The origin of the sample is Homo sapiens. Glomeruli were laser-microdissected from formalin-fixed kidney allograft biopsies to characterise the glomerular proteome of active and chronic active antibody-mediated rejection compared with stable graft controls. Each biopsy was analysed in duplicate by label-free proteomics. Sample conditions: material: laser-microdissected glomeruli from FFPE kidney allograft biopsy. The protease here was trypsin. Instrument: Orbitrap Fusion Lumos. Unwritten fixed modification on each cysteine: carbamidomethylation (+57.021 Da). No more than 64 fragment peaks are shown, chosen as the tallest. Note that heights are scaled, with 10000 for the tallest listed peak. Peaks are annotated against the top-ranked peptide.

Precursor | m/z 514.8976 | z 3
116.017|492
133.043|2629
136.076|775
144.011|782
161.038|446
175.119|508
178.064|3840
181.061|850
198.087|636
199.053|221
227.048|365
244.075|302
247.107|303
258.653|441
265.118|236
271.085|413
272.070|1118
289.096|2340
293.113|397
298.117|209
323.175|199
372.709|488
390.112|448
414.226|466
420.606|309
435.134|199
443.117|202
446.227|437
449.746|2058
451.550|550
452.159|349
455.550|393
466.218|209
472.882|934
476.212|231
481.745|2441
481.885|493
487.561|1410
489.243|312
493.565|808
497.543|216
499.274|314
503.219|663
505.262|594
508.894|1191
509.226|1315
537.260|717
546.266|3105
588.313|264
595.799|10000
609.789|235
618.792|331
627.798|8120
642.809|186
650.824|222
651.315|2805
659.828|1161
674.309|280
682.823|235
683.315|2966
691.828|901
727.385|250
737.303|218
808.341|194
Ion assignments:
| m/z | ion |
|---|---|
| 175.119 | y1 +R |
| 258.653 | y4^2 +ANR |
| 323.175 | y5^2 +E |
| 372.709 | y6^2 +V |
| 446.227 | y7^2 +M(ox) |
| 481.745 | y8^2 +A |
| 546.266 | y9^2 +E |
| 627.798 | y10^2 +Y |
| 691.828 | y11^2 +Q |
| 289.096 | b2 +CQ |
| 452.159 | b3 +Y |
| 499.274 | y4-NH3 |
| 727.385 | y6-NH3 |
| 414.226 | y7-CH4SO^2 |
| 449.746 | y8-CH4SO^2 |
| 537.260 | y9-H2O^2 |
| 595.799 | y10-CH4SO^2 |
| 618.792 | y10-H2O^2 |
| 659.828 | y11-CH4SO^2 |
| 682.823 | y11-H2O^2 |
| 683.315 | y11-NH3^2 |
| 271.085 | b2-H2O |
| 272.070 | b2-NH3 |
| 435.134 | b3-NH3 |
| 133.043 | a1 |
| 493.565 | p-CH4SO^3 |
| 508.894 | p-H2O^3 |
| 509.226 | p-NH3^3 |
| 265.118 | int. YE-CO |
| 293.113 | int. YE |
| 136.076 | imm. Y |
Peptide: CQYEAM(ox)VEANRR (0.99)
Modified residues: oxidation on M6
Molecular formula: C61H99N21O22S2
Mass error: -0.3 ppm
Intensity explained: 70%
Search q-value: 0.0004
From protein: Keratin, type I cuticular Ha2 (KRT32, Q14532)
Protein positions: 270-281
Protein's organism: Homo sapiens
Neutral mass: 1541.671 Da
Residues whose order the peaks leave open: A9-R11